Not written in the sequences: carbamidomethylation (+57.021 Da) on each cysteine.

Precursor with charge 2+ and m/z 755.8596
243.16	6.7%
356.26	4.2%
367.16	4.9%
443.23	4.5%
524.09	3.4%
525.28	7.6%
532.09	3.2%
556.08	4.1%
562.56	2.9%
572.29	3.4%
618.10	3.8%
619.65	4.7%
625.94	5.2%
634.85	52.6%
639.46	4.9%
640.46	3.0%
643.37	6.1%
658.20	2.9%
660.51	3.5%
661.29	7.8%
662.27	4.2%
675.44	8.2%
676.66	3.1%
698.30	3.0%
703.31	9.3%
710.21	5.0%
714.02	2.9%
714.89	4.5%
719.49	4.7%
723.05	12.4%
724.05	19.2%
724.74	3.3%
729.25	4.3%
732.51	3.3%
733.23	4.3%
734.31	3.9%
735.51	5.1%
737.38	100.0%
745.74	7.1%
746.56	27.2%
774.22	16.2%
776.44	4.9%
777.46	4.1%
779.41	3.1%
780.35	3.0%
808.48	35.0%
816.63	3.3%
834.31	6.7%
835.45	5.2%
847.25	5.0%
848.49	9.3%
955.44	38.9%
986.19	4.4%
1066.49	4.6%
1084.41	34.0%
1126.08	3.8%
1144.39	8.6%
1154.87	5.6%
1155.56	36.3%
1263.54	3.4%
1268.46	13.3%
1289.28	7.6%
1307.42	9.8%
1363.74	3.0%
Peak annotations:
367.16,y3
525.28,y5
737.38,y7
808.48,y8
955.44,y9
1084.41,y10
1155.56,y11
1268.46,y12
634.85,y12++
243.16,b2
356.26,b3
703.31,b6
774.22,b7
1144.39,b11
1307.42,b12
1066.49,y10-H2O
675.44,a6
Suggested sequence: IEIAEM[+15.9949]APDGTYGK, 99%
Modifications: oxidation on M6; Error: +1.7 ppm; Explained intensity: 61%; Backbone bonds with an ion: 9 of 13; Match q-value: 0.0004; Taxon: Anaerotignum neopropionicum; Measured neutral mass: 1509.705 Da; Residues whose order the peaks leave open: I1-E2, P8-D9, G10-T11, G13-K14

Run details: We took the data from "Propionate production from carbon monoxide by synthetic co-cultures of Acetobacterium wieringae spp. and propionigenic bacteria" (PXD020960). The study covers Acetobacterium wieringae and Anaerotignum neopropionicum DSM 3847. Experimental condition: strain: Acetobacterium wieringae strain JM + Anaerotignum neopropionicum DSM 3847; material: cell pellet; treatment: carbon monoxide with 20 mM acetate; medium: basal medium with 1 mM formate, 0.1 g/L yeast extract, 20 mM acetate, CO/N2/CO2 (50:30:20) headspace; time: day 15; extract: SDS lysate, in-gel trypsin digest; fraction: gel slice 2. Proteins were subjected to digestion with trypsin. Mass spectrometer: LTQ Orbitrap. Fragmentation method: CID. Fragments were measured at unit resolution, so match them within 0.5 m/z.